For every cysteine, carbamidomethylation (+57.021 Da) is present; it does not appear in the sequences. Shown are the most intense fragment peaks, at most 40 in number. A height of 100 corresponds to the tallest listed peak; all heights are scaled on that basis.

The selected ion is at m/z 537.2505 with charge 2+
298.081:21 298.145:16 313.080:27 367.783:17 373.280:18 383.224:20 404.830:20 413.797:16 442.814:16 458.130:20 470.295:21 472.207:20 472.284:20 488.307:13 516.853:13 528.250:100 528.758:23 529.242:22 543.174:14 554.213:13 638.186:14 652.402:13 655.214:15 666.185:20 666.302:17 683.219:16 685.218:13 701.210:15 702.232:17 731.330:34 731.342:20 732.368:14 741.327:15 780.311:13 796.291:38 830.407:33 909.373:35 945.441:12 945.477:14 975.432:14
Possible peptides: {"QDVY(ph)DLLK": 0.99}
Error: +2.1 ppm; Intensity explained: 41%; Backbone bonds with an ion: 5 of 7; From protein: 26S proteasome non-ATPase regulatory subunit 1 (PSMD1, Q99460); Residues whose order the peaks leave open: L6-K8
Assigned peaks: y3 = 373.280 | internal DVY(ph) = 458.130 | y4-18 = 470.295 | y4 = 488.307 | prec-18^2 = 528.250 | b5-18 = 683.219 | b5 = 701.210 | y5 = 731.342 | b6-18 = 796.291 | y6 = 830.407 | b7-18 = 909.373 | y7 = 945.441

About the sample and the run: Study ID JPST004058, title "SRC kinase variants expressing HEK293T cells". Sample from Homo sapiens. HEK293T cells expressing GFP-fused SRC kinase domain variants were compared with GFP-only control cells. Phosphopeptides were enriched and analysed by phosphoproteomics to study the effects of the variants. Conditions of this sample: strain: HEK293T; material: cell lysate; extract: TiO2 phosphopeptide enrichment. Protease: trypsin.